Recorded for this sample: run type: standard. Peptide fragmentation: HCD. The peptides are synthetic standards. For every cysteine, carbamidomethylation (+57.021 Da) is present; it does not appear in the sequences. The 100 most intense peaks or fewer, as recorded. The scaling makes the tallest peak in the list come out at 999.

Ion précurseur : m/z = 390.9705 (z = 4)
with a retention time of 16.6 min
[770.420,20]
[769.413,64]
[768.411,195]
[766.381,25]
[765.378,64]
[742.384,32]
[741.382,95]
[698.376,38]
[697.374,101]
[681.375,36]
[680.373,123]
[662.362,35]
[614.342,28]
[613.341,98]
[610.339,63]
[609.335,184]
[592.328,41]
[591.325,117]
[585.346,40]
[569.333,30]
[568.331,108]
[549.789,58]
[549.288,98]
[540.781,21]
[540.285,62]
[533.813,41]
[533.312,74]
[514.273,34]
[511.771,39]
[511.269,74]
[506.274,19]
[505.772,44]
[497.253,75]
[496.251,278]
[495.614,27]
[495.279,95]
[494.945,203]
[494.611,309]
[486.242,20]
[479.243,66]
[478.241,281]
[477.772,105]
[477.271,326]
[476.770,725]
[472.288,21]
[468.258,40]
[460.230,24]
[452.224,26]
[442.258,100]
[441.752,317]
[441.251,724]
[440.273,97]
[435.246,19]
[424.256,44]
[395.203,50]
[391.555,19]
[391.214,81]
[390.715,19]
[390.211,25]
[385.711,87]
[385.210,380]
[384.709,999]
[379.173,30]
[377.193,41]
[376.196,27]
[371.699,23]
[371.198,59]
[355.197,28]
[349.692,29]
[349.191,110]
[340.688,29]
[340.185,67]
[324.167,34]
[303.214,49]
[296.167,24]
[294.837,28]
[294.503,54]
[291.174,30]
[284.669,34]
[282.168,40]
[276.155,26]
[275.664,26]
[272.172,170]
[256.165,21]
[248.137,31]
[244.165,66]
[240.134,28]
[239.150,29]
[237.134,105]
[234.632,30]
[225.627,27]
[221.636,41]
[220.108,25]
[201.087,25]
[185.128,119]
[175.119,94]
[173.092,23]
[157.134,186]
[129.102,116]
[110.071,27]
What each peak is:
mz,ion
110.07,immonium H
157.13,internal LA-28
173.09,internal AT
175.12,y1
185.13,internal LA
201.09,internal AE
237.13,b2
256.17,internal AIA
276.16,y4-17^2
284.67,y4^2
294.50,y7^3
294.84,y7^3 iso1
303.21,y2
324.17,b3
340.19,y5-18^2
340.69,y5-18^2 iso1
349.19,y5^2
349.69,y5^2 iso1
376.20,y6-17^2
377.19,b4-18
384.71,y6^2
385.21,internal AIAE
395.20,b4
440.27,y3
441.25,y7^2
441.75,y7^2 iso1
442.26,y7^2 iso2
468.26,y8-17^2
476.77,y8^2
477.27,y8^2 iso1
477.77,y8^2 iso2
478.24,b5-18
479.24,b5-18 iso1
496.25,b5
497.25,b5 iso1
533.31,y9^2
533.81,y9^2 iso1
568.33,y4
569.33,y4 iso1
591.33,b6-18
592.33,b6-18 iso1
609.34,b6
610.34,b6 iso1
662.36,b7-18
680.37,b7
681.38,b7 iso1
697.37,y5
698.38,y5 iso1
768.41,y6
769.41,y6 iso1
770.42,y6 iso2
Assignment: VHSATLAIAEQHKR (99%)
Monoisotopic mass: 1559.8532 Da | Share of listed intensity explained: 72% | Measured neutral mass: 1559.853 Da | Stretches of unproven order: V1-H2